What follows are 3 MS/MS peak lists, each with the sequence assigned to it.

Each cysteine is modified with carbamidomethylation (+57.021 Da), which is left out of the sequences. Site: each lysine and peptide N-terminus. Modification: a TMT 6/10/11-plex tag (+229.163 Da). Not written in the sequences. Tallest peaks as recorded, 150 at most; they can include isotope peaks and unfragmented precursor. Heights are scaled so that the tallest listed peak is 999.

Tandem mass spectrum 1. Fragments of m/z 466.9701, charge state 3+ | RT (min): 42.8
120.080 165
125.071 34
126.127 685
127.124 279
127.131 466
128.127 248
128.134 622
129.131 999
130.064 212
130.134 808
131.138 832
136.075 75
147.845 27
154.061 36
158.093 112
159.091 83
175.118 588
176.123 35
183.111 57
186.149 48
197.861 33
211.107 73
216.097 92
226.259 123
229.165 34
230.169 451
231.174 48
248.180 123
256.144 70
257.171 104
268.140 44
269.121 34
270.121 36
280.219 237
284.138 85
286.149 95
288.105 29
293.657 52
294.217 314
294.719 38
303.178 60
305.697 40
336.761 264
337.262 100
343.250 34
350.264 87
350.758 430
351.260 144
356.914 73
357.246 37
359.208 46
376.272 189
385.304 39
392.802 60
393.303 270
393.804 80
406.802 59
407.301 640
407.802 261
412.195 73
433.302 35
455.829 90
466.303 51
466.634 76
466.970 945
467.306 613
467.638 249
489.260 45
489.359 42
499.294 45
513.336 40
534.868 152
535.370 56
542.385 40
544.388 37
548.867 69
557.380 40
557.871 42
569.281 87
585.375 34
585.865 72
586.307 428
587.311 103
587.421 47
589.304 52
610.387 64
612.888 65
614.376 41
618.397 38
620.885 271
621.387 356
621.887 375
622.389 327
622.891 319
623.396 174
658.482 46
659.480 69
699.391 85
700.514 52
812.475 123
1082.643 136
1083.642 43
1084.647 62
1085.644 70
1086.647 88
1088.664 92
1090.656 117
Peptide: KLLPWQR
Estimated confidence: confident
Other contenders: none close
PTMs: only the fixed ones
Error: -2.0 ppm
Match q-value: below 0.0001
Peak assignments: 126.13 -> reporter | 127.12 -> reporter | 127.13 -> reporter | 128.13 -> reporter | 128.13 -> reporter | 129.13 -> reporter | 130.13 -> reporter | 131.14 -> reporter | 158.09 -> y1-NH3 | 159.09 -> immonium W | 175.12 -> y1 | 176.12 -> y1 isotope | 230.17 -> intact tag | 231.17 -> intact tag isotope | 286.15 -> y2-NH3 | 293.66 -> y4++ | 294.22 -> b1++ | 294.72 -> b1++ isotope | 303.18 -> y2 | 350.76 -> b2++ | 351.26 -> b2++ isotope | 407.30 -> b3++ | 407.80 -> b3++ isotope | 412.20 -> int PWQ | 455.83 -> b4++ | 466.97 -> parent+++ | 467.31 -> parent+++ isotope | 467.64 -> parent+++ 2nd isotope | 489.26 -> y3 | 548.87 -> b5++ | 569.28 -> y4-NH3 | 586.31 -> y4 | 587.31 -> y4 isotope | 587.42 -> b1 | 699.39 -> y5 | 700.51 -> b2 | 812.48 -> y6

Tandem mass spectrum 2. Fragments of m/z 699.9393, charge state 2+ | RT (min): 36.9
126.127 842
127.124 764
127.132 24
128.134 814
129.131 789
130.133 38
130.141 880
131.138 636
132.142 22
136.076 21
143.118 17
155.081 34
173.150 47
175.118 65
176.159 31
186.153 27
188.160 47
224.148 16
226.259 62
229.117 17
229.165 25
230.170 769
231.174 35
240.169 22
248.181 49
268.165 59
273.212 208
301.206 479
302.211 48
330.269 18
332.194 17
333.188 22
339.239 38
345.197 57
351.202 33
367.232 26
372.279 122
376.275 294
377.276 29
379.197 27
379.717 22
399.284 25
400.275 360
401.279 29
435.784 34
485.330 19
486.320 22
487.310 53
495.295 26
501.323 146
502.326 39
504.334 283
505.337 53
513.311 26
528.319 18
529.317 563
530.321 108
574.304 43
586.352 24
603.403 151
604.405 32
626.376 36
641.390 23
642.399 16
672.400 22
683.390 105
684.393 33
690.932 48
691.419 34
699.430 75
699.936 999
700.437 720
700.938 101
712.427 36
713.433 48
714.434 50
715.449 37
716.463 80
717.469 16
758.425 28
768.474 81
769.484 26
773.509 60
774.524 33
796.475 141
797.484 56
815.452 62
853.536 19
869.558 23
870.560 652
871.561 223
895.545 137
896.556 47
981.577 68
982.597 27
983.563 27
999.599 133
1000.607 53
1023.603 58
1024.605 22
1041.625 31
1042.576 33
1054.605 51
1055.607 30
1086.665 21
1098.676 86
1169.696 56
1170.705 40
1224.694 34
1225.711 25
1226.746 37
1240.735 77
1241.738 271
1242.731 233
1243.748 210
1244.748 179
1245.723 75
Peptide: AVEPGLVQK
Estimated confidence: confident
Other contenders: none close
PTMs: only the fixed ones
Error: -0.5 ppm
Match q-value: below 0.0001
Peak assignments: 126.13 -> reporter | 127.12 -> reporter | 127.13 -> reporter | 128.13 -> reporter | 129.13 -> reporter | 130.13 -> reporter | 130.14 -> reporter | 131.14 -> reporter | 132.14 -> reporter isotope | 155.08 -> int PG | 229.12 -> int VE | 230.17 -> intact tag | 231.17 -> intact tag isotope | 268.17 -> int PGL | 273.21 -> a1 | 301.21 -> b1 | 302.21 -> b1 isotope | 367.23 -> int PGLV | 372.28 -> a2 | 376.28 -> y1 | 377.28 -> y1 isotope | 400.28 -> b2 | 401.28 -> b2 isotope | 435.78 -> y6++ | 486.32 -> y2-H2O | 487.31 -> y2-NH3 | 495.30 -> int PGLVQ | 501.32 -> a3 | 502.33 -> a3 isotope | 504.33 -> y2 | 505.34 -> y2 isotope | 529.32 -> b3 | 530.32 -> b3 isotope | 603.40 -> y3 | 604.41 -> y3 isotope | 626.38 -> b4 | 683.39 -> b5 | 684.39 -> b5 isotope | 690.93 -> parent-H2O++ | 691.42 -> parent-NH3++ | 699.94 -> parent++ | 700.44 -> parent++ isotope | 700.94 -> parent++ 2nd isotope | 773.51 -> y5 | 796.48 -> b6 | 797.48 -> b6 isotope | 853.54 -> y6-NH3 | 870.56 -> y6 | 871.56 -> y6 isotope | 895.55 -> b7 | 896.56 -> b7 isotope | 999.60 -> y7 | 1000.61 -> y7 isotope | 1023.60 -> b8 | 1024.61 -> b8 isotope | 1098.68 -> y8

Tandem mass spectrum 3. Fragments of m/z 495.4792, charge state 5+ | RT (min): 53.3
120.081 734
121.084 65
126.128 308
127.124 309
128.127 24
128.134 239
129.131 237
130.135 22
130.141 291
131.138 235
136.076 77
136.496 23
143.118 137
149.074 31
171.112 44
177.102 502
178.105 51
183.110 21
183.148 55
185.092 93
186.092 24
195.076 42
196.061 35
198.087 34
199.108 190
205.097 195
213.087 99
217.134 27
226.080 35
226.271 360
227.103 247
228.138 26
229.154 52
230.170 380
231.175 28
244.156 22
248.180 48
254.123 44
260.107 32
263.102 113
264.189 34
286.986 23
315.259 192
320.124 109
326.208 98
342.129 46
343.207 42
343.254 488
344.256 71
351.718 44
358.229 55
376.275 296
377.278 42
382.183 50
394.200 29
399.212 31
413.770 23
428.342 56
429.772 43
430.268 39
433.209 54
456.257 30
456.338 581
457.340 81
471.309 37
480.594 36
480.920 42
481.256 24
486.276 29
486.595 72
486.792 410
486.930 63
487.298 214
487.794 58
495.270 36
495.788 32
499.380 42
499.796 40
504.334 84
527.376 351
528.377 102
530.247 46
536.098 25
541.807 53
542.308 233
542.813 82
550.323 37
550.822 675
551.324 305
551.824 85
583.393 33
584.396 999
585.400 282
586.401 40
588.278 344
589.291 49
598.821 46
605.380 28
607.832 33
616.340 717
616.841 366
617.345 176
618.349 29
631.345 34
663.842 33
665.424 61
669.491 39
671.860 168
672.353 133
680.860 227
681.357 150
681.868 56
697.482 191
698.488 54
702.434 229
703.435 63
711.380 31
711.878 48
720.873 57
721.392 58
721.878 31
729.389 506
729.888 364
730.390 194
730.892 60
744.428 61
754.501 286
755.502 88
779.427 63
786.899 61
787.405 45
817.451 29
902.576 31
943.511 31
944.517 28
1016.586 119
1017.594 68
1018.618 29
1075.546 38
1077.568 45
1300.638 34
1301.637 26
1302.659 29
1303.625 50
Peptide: ILAGLGFDPEMQNRPTQK
Estimated confidence: confident
Other contenders: none close
PTMs: only the fixed ones
Error: +1.3 ppm
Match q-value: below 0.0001
Peak assignments: 120.08 -> immonium F | 121.08 -> immonium F isotope | 126.13 -> reporter | 127.12 -> reporter | 128.13 -> reporter | 128.13 -> reporter | 129.13 -> reporter | 130.14 -> reporter | 130.14 -> reporter | 131.14 -> reporter | 143.12 -> int GL-CO | 171.11 -> int GL | 177.10 -> int GF-CO | 178.11 -> int GF-CO isotope | 185.09 -> int DP-CO | 199.11 -> int PT | 205.10 -> int GF | 213.09 -> int DP | 227.10 -> int PE | 230.17 -> intact tag | 231.18 -> intact tag isotope | 244.16 -> y2-NH3++ | 260.11 -> int MQ | 263.10 -> int FD | 315.26 -> a1 | 320.12 -> int GFD | 342.13 -> int DPE | 343.21 -> y4-NH3++ | 343.25 -> b1 | 344.26 -> b1 isotope | 351.72 -> y4++ | 376.28 -> y1 | 377.28 -> y1 isotope | 399.21 -> int QNR | 428.34 -> a2 | 429.77 -> y5++ | 433.21 -> int LGFD | 456.34 -> b2 | 457.34 -> b2 isotope | 486.60 -> y10+++ | 486.79 -> y6++ | 486.93 -> y10+++ isotope | 487.30 -> y6++ isotope | 499.38 -> a3 | 504.33 -> y2 | 527.38 -> b3 | 528.38 -> b3 isotope | 530.25 -> int MQNR | 542.31 -> y7-NH3++ | 542.81 -> y7-NH3++ isotope | 550.82 -> y7++ | 551.32 -> y7++ isotope | 551.82 -> y7++ 2nd isotope | 584.40 -> b4 | 585.40 -> b4 isotope | 586.40 -> b4 2nd isotope | 605.38 -> y3 | 607.83 -> y8-NH3++ | 616.34 -> y8++ | 616.84 -> y8++ isotope | 617.35 -> y8++ 2nd isotope | 671.86 -> y9-H2O++ | 672.35 -> y9-NH3++ | 680.86 -> y9++ | 681.36 -> y9++ isotope | 697.48 -> b5 | 698.49 -> b5 isotope | 702.43 -> y4 | 703.44 -> y4 isotope | 720.87 -> y10-NH3++ | 729.39 -> y10++ | 729.89 -> y10++ isotope | 730.39 -> y10++ 2nd isotope | 730.89 -> y10++ 3rd isotope | 754.50 -> b6 | 755.50 -> b6 isotope | 786.90 -> y11++ | 787.41 -> y11++ isotope

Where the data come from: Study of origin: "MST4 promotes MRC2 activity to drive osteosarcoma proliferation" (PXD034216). The biological source of the sample is Homo sapiens. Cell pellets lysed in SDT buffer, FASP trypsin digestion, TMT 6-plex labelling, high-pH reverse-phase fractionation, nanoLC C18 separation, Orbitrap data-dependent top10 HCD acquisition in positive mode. Sample conditions: strain: SaOS-2; material: osteosarcoma cells; tmt mix: MST4 overexpression and empty vector control, three replicates each. Digested with trypsin. For these measurements the instrument was Orbitrap Fusion and fragmentation was done by HCD.